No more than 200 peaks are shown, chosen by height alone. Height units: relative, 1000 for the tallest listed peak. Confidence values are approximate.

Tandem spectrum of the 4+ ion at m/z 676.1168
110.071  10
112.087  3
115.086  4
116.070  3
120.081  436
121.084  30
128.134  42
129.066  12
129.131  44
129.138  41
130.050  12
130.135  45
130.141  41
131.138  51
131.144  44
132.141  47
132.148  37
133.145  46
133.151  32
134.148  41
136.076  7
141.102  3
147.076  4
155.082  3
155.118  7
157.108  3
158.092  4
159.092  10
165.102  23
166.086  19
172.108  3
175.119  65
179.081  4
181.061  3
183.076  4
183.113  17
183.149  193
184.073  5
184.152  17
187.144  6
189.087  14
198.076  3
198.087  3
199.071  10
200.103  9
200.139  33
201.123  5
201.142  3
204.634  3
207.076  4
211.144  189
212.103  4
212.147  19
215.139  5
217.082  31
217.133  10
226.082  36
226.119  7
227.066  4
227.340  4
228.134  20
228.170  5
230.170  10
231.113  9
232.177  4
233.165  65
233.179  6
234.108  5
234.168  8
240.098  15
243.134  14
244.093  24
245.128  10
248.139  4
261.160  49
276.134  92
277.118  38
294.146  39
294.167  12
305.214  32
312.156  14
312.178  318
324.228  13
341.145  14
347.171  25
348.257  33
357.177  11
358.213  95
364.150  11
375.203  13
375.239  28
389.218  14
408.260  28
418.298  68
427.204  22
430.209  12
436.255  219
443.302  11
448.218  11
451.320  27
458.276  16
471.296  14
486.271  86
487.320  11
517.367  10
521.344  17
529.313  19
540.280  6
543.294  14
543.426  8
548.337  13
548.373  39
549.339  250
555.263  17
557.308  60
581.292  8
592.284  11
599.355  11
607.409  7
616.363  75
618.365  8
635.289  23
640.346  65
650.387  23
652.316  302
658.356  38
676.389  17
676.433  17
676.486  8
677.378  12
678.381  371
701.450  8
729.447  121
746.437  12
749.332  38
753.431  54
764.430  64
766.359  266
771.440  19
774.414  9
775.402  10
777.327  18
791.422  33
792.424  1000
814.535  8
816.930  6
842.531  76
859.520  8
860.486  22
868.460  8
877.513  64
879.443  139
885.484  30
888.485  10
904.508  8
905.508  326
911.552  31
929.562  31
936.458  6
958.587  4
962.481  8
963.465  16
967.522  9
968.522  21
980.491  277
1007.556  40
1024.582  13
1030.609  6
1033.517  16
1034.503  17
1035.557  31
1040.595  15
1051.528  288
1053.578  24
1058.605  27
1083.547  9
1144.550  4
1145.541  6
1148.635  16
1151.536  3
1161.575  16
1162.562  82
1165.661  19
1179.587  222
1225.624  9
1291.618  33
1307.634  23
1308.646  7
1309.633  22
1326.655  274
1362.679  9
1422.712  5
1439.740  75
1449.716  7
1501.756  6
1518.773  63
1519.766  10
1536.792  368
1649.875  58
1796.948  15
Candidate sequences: {"(tmtpro)-MLENIFLPLFQATINPQDHR": "confident"}
PTMs: a TMTpro tag on the N-terminus; Elemental formula: C117[13C]7H194N30[15N]2O33S; Calculated monoisotopic mass: 2700.4382 Da; Mass error: -0.1 ppm; Share of listed intensity explained: 82%; Protein: AMP deaminase 3 (Ampd3, O09178); Residues: 490-509; Species: Rattus norvegicus
Fragment assignments: 175.12 (y1), 312.18 (y2), 427.20 (y3), 555.26 (y4), 652.32 (y5), 766.36 (y6), 879.44 (y7), 980.49 (y8), 1051.53 (y9), 1179.59 (y10), 1326.66 (y11), 1439.74 (y12), 1536.79 (y13), 1649.88 (y14), 1796.95 (y15), 436.26 (b1), 549.34 (b2), 678.38 (b3), 792.42 (b4), 905.51 (b5), 1165.66 (b7), 157.11 (y1-H2O), 158.09 (y1-NH3), 294.17 (y2-H2O), 635.29 (y5-NH3), 749.33 (y6-NH3), 962.48 (y8-H2O), 963.47 (y8-NH3), 1033.52 (y9-H2O), 1034.50 (y9-NH3), 1161.58 (y10-H2O), 1162.56 (y10-NH3), 581.29 (y10-H2O^2), 1309.63 (y11-NH3), 1422.71 (y12-NH3), 1518.77 (y13-H2O), 816.93 (y14-NH3^2), 774.41 (b4-H2O), 775.40 (b4-NH3), 888.49 (b5-NH3), 1035.56 (b6-NH3), 1148.64 (b7-NH3), 408.26 (a1), 521.34 (a2), 650.39 (a3), 764.43 (a4), 877.51 (a5), 172.11 (internal QA-CO), 183.15 (internal LP-CO), 187.14 (internal TI-CO), 200.10 (internal QA), 200.14 (internal NI-CO), 211.14 (internal LP), 212.10 (internal NP), 215.14 (internal TI), 226.08 (internal EN-H2O), 226.12 (internal PQ), 228.13 (internal NI), 233.17 (internal IF-CO), 243.13 (internal LE), 244.09 (internal EN), 248.14 (internal FQ-CO), 261.16 (internal IF), 276.13 (internal FQ), 324.23 (internal LPL), 341.15 (internal PQD), 347.17 (internal FQA), 357.18 (internal LEN), 358.21 (internal FLP), 375.20 (internal NIF), 389.22 (internal LFQ), 448.22 (internal FQAT), 471.30 (internal IFLP), 486.27 (internal PLFQ), 557.31 (internal PLFQA), 658.36 (internal PLFQAT), 110.07 (H immonium), 112.09 (R-NH3 immonium), 120.08 (F immonium), 305.21 (intact tag), 128.13 (reporter), 129.13 (reporter), 129.14 (reporter), 130.14 (reporter), 130.14 (reporter), 131.14 (reporter), 131.14 (reporter), 132.14 (reporter), 132.15 (reporter), 133.15 (reporter), 133.15 (reporter), 134.15 (reporter), 121.08 (F immonium+i), 184.15 (internal LP-CO+i), 201.14 (internal NI-CO+i), 212.15 (internal LP+i), 234.17 (internal IF-CO+i), 1519.77 (y13-H2O+i)

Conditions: The sample comes from Rattus norvegicus. Recorded for this sample: material: hippocampus; time: aged (70 weeks old at start); tmt mix: ethanol gavage and water gavage rats; fraction: 3. Enzyme used for proteolysis: trypsin. Measured on Q Exactive HF.